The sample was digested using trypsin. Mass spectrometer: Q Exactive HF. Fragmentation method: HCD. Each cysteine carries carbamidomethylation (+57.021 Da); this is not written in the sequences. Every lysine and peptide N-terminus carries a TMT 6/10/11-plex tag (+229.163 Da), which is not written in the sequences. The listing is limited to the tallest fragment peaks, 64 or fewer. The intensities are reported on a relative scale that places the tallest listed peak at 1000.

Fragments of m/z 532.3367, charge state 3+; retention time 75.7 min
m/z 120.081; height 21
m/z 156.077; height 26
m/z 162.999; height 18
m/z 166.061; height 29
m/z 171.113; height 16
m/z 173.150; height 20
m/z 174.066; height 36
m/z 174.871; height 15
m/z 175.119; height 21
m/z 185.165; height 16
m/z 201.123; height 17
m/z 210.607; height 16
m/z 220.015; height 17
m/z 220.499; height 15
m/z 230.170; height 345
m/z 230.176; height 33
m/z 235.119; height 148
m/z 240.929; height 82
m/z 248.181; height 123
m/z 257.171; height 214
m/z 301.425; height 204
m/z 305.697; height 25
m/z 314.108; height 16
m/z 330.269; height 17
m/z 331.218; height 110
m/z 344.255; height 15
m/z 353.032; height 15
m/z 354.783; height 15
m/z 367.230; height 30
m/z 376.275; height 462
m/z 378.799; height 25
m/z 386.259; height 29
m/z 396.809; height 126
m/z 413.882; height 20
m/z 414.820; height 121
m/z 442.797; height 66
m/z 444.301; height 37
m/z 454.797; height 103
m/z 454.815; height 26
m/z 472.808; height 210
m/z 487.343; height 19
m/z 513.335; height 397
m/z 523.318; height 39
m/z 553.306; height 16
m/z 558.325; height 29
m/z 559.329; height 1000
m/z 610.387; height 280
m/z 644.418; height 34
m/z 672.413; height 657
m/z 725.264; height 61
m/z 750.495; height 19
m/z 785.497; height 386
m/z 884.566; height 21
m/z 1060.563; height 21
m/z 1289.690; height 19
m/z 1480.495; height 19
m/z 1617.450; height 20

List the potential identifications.
1. TLDLLVTPHK, probability 99%

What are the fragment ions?
  376.275 y1
  513.335 y2
  257.171 y2^2
  610.387 y3
  305.697 y3^2
  331.218 b1
  444.301 b2
  559.329 b3
  672.413 b4
  785.497 b5
  884.566 b6
  644.418 a4
  201.123 VT internal
  235.119 PH internal
  230.170 whole tag

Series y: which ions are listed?
y1, y2 and y3.

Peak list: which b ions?
b1, b2, b3, b4, b5 and b6.

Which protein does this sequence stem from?
Voltage-dependent P/Q-type calcium channel subunit alpha-1A (Cacna1a, P97445), residues 1889 to 1898.

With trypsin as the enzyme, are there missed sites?
The peptide contains none.